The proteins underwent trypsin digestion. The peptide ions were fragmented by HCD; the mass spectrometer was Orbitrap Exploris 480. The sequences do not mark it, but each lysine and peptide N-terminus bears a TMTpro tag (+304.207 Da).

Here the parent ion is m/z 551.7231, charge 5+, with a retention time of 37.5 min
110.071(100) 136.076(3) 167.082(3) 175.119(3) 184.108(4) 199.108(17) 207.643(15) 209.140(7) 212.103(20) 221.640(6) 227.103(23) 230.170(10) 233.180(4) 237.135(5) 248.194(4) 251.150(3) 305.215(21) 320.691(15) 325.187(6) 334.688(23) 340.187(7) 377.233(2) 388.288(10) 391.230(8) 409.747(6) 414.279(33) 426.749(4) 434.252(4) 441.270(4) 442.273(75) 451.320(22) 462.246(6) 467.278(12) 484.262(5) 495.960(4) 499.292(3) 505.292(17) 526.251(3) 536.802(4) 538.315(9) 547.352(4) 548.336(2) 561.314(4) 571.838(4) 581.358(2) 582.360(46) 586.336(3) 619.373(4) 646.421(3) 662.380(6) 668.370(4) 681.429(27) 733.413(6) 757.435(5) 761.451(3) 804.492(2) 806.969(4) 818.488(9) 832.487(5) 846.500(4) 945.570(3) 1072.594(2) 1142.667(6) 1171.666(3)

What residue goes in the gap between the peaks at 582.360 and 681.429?
The separation is 99.069, consistent with valine (V) at residue mass 99.068.

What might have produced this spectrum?
HPELADKNVPNLHVMK
Reliability: 0.99

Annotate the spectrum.
| m/z | ion |
|---|---|
| 110.071 | immonium H |
| 184.108 | internal-PN-CO |
| 199.108 | internal-PE-CO |
| 209.140 | internal-HV-CO |
| 212.103 | internal-PN |
| 221.640 | b1++ |
| 227.103 | internal-PE |
| 237.135 | internal-HV |
| 251.150 | internal-LH |
| 305.215 | whole tag |
| 325.187 | internal-PNL |
| 334.688 | b3++ |
| 340.187 | internal-PEL |
| 391.230 | b4++ |
| 409.747 | y4++ |
| 414.279 | a1 |
| 426.749 | b5++ |
| 442.273 | b1 |
| 451.320 | y1 |
| 462.246 | internal-PNLH |
| 467.278 | b7+++ |
| 484.262 | b6++ |
| 505.292 | b8+++ |
| 526.251 | internal-PELAD |
| 538.315 | b9+++ |
| 547.352 | internal-KN |
| 548.336 | internal-DK |
| 561.314 | internal-PNLHV |
| 571.838 | y7++ |
| 582.360 | y2 |
| 619.373 | internal-ADK |
| 646.421 | internal-KNV |
| 662.380 | internal-DKN |
| 668.370 | b3 |
| 681.429 | y3 |
| 733.413 | internal-ADKN |
| 757.435 | b8++ |
| 761.451 | internal-DKNV |
| 806.969 | b9++ |
| 818.488 | y4 |
| 1142.667 | y7 |

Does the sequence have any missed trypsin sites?
Cleavage did not occur after K7; the total is 1.

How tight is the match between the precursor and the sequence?
m/z (calc) = 551.7239; error = -1.5 ppm.

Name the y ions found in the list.
y1, y2, y3, y4 and y7.

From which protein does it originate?
Putative ribosomal protein eS10-like (RPS10P5, Q9NQ39), residues 32 to 47; the same sequence is also encoded elsewhere (other genes: 1).